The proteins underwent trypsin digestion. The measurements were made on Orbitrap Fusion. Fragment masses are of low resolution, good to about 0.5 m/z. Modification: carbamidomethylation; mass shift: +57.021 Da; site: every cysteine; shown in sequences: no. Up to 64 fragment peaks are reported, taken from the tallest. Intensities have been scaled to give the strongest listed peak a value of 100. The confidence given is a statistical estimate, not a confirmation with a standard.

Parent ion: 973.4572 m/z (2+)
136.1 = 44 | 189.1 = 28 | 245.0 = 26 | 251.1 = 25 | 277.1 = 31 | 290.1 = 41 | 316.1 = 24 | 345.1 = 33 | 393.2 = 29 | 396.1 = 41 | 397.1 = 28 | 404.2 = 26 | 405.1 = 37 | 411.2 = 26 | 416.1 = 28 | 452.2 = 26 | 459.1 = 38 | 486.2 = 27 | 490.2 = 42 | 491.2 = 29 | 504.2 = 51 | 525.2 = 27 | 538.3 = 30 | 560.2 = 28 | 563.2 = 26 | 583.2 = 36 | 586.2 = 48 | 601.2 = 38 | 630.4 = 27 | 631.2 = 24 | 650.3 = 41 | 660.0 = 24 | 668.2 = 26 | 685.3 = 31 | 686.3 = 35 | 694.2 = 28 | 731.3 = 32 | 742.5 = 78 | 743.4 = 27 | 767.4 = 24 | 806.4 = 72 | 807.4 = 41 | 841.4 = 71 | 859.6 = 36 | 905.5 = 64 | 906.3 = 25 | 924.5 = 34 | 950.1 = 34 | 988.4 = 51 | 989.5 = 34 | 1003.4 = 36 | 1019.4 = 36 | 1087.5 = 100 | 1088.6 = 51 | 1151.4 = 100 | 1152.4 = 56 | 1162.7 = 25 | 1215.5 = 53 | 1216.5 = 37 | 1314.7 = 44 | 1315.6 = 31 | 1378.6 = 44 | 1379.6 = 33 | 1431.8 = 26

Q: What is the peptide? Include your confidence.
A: MGTDVNIYM[Oxidation]VGVQEM[Oxidation]VK, very strong

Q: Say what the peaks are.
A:
y_3 +M[Oxidation]VK	393.2
y_5 +QE	650.3
y_7 +GV	806.4
y_8 +V	905.5
y_10 +YM[Oxidation]	1215.5
b_2 +MG	189.1
b_3 +T	290.1
b_4 +D	405.1
b_5 +V	504.2
b_7 +NI	731.3
b_5-H2O	486.2
b_6-NH3	601.2
Imm-Y	136.1
y_7 M+1	807.4
y_8 M+1	906.3
y_10 M+1	1216.5

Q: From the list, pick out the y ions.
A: y3, y5, y7, y8 and y10.

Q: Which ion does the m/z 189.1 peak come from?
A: m/z 189.1: b_2, the first 2 residues (MG), charge 1+.

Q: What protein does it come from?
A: Anti-sigma factor antagonist (Tery_5015, Q10UZ7), residues 71 to 87.